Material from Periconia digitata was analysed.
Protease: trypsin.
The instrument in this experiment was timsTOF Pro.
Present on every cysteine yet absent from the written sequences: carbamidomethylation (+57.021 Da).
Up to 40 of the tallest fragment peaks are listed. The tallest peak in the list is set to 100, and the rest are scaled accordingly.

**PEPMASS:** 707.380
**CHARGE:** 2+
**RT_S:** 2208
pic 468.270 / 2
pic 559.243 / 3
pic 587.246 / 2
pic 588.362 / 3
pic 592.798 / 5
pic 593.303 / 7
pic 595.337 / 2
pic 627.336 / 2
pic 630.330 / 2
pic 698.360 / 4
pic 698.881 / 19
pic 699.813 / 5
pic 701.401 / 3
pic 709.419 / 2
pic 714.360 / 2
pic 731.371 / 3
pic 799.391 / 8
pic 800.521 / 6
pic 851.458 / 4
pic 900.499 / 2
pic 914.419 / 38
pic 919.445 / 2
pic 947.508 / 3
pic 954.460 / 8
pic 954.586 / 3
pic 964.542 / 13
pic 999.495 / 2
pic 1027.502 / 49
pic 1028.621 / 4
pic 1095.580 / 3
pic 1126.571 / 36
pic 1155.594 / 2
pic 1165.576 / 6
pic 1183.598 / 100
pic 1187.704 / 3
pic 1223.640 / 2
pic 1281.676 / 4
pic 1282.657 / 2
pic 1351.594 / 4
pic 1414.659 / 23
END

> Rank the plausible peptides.
RVEELGDDLVGVL
Probability correct: 99%

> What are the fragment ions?
799.391,b7
900.499,y9
914.419,b8
1027.502,b9
1126.571,b10
1155.594,a11
1165.576,b11-H2O
1183.598,b11
1282.657,b12

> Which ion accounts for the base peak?
The annotation at m/z 1183.598 is b11, which stands for the first 11 residues (RVEELGDDLVG), charge 1+.

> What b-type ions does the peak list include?
b7, b8, b9, b10, b11 and b12.